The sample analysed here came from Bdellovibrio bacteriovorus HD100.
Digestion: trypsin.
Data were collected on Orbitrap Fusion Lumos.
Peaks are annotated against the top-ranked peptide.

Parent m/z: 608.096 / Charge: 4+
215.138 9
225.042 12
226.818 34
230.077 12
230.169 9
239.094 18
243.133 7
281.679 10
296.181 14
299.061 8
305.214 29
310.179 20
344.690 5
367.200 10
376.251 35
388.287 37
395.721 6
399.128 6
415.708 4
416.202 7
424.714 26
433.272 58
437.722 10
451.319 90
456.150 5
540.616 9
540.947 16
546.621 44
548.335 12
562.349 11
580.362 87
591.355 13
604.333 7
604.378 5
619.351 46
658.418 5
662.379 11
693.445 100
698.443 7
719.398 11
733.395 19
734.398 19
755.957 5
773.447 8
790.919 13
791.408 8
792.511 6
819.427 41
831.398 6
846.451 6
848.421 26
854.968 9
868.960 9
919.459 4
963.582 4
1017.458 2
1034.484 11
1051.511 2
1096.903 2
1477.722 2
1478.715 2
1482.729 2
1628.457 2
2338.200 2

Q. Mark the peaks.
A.
ion	m/z
y1	451.32
y2	580.36
y3	693.45
y4	792.51
y6	963.58
y7²⁺	698.44
y8²⁺	755.96
b1	376.25
b2	433.27
b3	619.35
b4	733.40
b5	848.42
b6	919.46
b7	1034.48
b9²⁺	790.92
b10²⁺	819.43
b11²⁺	868.96
y2-H2O	562.35
y2-H2O²⁺	281.68
b5-NH3	831.40
b7-NH3	1017.46
a3	591.36
int. LE-CO	215.14
int. ND	230.08
int. LE	243.13
int. DK[TMTpro]	548.34
int. DK[TMTpro]N	662.38
int. DK[TMTpro]NG	719.40
int. DADK[TMTpro]	734.40
tag ion	305.21

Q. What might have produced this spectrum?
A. [TMTpro]-AGWNDADK[TMTpro]NGVLEK[TMTpro]
Conf.: 99%